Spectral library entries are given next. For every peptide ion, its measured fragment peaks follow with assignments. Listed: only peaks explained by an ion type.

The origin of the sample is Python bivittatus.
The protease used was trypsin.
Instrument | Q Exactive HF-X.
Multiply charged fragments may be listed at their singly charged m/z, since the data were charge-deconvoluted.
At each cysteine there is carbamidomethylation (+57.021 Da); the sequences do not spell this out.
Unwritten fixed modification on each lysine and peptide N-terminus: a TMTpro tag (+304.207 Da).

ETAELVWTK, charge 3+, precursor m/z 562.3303
159.092	53	immonium W
305.214	7	tag ion
434.257	9	b1
451.320	40	y1
517.294	3	b2-H2O
534.357	3	y2-H2O
535.305	9	b2
552.368	50	y2
578.346	2	a3
588.331	5	b3-H2O
606.341	20	b3
707.389	8	a4
720.436	5	y3-H2O
721.419	9	y3-NH3
735.384	100	b4
738.447	32	y3
820.473	7	a5
837.515	2	y4
848.468	58	b5
919.542	3	a6
947.537	20	b6
1133.616	3	b7
Assignment confidence: very high, 99%

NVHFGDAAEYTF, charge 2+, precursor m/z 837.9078
110.072	32	immonium H
120.081	13	immonium F
136.076	13	immonium Y
166.086	6	y1
237.123	6	int(YT-CO)
265.118	9	int(YT)
267.134	11	y2
305.214	9	tag ion
320.124	4	int(FGD)
419.257	19	b1
490.331	10	a2
518.326	40	b2
627.390	19	a3
655.384	67	b3
802.453	21	b4
859.475	14	b5
974.501	100	b6
1017.543	11	a7
1045.538	80	b7
1088.579	7	a8
1116.576	59	b8
1217.623	10	a9
1245.618	58	b9
1380.685	5	a10
1408.681	6	b10
Assignment confidence: very high, 99%